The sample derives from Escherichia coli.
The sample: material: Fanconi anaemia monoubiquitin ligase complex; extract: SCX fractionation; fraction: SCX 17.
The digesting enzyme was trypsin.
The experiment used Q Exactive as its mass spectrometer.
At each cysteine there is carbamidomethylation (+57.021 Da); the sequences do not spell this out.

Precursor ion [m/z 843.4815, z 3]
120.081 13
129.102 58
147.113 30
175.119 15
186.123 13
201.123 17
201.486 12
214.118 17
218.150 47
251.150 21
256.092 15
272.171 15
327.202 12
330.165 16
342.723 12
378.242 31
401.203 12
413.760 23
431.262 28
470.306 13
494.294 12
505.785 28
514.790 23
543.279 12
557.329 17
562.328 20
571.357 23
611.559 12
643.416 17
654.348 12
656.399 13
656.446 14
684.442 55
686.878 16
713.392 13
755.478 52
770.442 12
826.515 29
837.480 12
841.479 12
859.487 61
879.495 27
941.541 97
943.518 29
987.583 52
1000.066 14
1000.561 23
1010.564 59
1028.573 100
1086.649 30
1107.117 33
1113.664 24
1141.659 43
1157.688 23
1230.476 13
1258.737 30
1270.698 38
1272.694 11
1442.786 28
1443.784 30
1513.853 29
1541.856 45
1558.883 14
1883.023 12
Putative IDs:
  RVTITIAADSIETAVKSELVNVAK - firm, 99%
PTMs: none; Calculated monoisotopic mass: 2527.4221 Da; Precursor mass error: +0.2 ppm; Intensity explained: 82%; Cleavages seen: 18 of 23; Protein match: Trigger factor (tig, P0A851); Location: 14-37; Taxon: Escherichia coli; Precursor neutral mass: 2527.423 Da; Order not shown by the fragments: R1-I4, S17-E18, N21-V22
Peak identities: 1028.573 -> b10, 941.541 -> b9, 859.487 -> y8, 1010.564 -> b10-H2O, 129.102 -> y1-H2O, 684.442 -> b6, 755.478 -> b7, 987.583 -> y9, 218.150 -> y2, 1541.856 -> b15, 1141.659 -> b11, 1270.698 -> b12, 378.242 -> b7++, 1443.784 -> b14 isotope, 1086.649 -> y10, 147.113 -> y1, 1258.737 -> y12, 1513.853 -> a15, 943.518 -> b18++, 826.515 -> b8, 431.262 -> y4, 1442.786 -> b14, 505.785 -> b10-H2O++, 1113.664 -> a11, 571.357 -> b5, 1157.688 -> y11, 1000.561 -> b19++ isotope, 514.790 -> b10++, 413.760 -> b8++, 562.328 -> b11-H2O++, 643.416 -> y6, 214.118 -> int VN, 201.123 -> y2-NH3, 330.165 -> int SIE, 656.446 -> a6, 1000.066 -> b19++, 120.081 -> b2-NH3++, 186.123 -> int VN-CO, 470.306 -> b4, 841.479 -> y8-H2O, 327.202 -> int LVN, 401.203 -> int ETAV, 837.480 -> precursor-H2O+++, 494.294 -> y9++, 342.723 -> b6++